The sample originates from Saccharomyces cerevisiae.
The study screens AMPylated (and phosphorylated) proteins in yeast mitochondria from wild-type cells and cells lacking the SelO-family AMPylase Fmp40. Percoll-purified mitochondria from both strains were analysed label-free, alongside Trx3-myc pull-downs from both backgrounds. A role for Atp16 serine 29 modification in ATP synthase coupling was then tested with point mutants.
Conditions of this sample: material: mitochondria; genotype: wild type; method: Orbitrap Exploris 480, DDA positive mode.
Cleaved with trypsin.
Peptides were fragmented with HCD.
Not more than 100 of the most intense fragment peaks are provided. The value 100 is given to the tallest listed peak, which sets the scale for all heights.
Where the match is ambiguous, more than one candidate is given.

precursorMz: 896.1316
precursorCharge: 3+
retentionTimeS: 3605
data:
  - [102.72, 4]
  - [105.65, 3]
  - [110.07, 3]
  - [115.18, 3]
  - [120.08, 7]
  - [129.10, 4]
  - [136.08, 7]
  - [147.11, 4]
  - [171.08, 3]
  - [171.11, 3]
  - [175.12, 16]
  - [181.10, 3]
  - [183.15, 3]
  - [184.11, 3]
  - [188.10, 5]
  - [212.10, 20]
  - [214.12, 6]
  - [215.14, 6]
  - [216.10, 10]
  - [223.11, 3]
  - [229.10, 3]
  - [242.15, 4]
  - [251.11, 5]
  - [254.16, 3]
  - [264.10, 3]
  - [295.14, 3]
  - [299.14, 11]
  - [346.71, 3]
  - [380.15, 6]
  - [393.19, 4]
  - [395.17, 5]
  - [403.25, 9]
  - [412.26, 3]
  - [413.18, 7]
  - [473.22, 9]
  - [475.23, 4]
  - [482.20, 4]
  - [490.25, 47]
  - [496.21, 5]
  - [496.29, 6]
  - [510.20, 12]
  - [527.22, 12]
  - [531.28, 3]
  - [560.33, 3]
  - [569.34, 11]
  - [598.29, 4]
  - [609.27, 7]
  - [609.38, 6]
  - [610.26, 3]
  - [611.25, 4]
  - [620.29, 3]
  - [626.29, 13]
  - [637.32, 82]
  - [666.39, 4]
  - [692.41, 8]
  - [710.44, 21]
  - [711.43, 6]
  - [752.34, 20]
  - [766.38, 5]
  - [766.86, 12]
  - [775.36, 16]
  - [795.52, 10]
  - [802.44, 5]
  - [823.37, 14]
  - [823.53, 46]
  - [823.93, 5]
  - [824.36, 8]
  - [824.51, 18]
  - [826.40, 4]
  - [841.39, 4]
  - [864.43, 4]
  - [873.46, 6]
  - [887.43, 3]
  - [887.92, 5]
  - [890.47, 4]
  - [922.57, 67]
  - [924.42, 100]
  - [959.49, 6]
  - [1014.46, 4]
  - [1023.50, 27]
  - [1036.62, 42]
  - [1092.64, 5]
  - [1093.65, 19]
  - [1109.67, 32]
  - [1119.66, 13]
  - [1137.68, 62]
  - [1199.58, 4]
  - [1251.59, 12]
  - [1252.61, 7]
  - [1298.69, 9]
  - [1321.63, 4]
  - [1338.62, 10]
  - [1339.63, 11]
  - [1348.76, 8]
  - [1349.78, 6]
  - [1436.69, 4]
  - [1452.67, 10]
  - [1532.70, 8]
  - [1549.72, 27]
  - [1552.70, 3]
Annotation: 924.42 y8, 637.32 y5, 922.57 b8, 1137.68 b10, 490.25 y4, 1036.62 b9, 1109.67 a10, 1023.50 y9, 1549.72 y14, 752.34 y6, 212.10 internal-PN, 775.36 y14++, 175.12 y1, 823.37 y7, 626.29 y11++, 1119.66 b10-H2O, 527.22 internal-PNSNN, 1251.59 y11, 299.14 internal-PNS, 1339.63 y12 isotope, 569.34 b10++, 216.10 internal-NT, 1338.62 y12, 1452.67 y13, 473.22 y4-NH3, 403.25 b7-H2O++, 1532.70 y14-NH3, 692.41 b6-H2O, 1348.76 b12, 413.18 internal-PNSN, 120.08 imm. F, 873.46 b16-NH3++, 609.38 b5, 959.49 b18-NH3++, 214.12 internal-VN, 496.29 b4, 215.14 internal-LT, 823.93 b15-NH3++, 188.10 internal-NT-CO, 393.19 y3, 620.29 y5-NH3, 184.11 internal-PN-CO, 560.33 b10-H2O++, 346.71 b6-H2O++, 254.16 b2, 229.10 internal-NN, 412.26 b7++
ID: RPIELTLVNTPNSNNVTADFPSMR
Match probability: 99%
Modifications: none; Molecular formula: C115H188N34O38S; Calculated mass: 2685.3544 Da; Matched intensity: 71%; Bond coverage: 18 of 23; Residues the ladder does not order: R1-P2, I3-E4, T6-L7, S22-M23